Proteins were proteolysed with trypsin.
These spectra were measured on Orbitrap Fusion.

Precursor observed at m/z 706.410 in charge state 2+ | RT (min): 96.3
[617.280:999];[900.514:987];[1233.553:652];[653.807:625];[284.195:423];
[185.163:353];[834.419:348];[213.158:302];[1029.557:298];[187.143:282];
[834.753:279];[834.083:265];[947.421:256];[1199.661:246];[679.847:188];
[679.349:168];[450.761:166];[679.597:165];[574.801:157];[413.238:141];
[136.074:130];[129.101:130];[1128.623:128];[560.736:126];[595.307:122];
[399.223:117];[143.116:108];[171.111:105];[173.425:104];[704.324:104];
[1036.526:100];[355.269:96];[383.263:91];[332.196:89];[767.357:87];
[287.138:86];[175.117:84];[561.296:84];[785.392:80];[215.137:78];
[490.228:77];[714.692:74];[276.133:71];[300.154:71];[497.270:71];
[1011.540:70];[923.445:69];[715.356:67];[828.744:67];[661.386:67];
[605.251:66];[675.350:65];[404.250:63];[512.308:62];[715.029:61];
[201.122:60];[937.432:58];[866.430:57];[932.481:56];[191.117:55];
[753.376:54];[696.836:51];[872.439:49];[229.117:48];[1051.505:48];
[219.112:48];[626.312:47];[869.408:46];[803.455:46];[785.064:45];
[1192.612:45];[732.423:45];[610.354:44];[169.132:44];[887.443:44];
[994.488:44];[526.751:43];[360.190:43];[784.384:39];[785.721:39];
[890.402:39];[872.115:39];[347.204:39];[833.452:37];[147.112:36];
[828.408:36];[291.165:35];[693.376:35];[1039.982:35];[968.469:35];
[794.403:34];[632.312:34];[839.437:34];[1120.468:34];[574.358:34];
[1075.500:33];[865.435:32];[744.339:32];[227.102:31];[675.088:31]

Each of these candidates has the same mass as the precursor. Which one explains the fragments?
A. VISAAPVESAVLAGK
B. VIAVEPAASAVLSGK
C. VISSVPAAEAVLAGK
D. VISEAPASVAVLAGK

Candidate B: VIAVEPAASAVLSGK. Totals of matched b and y ions: 3 for A, 16 for B, 3 for C and 3 for D.

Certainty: 0.99
Explained peaks: 129.101 y1-H2O, 147.112 y1, 185.163 a2, 213.158 b2, 284.195 b3, 291.165 y3, 300.154 internal AVE, 355.269 a4, 383.263 b4, 404.250 y4, 413.238 internal IAVE, 450.761 y10(2+), 497.270 internal PAASAV, 512.308 b5, 574.358 y6, 661.386 y7, 732.423 y8, 803.455 y9, 900.514 y10, 1011.540 y11-H2O, 1029.557 y11, 1128.623 y12, 1199.661 y13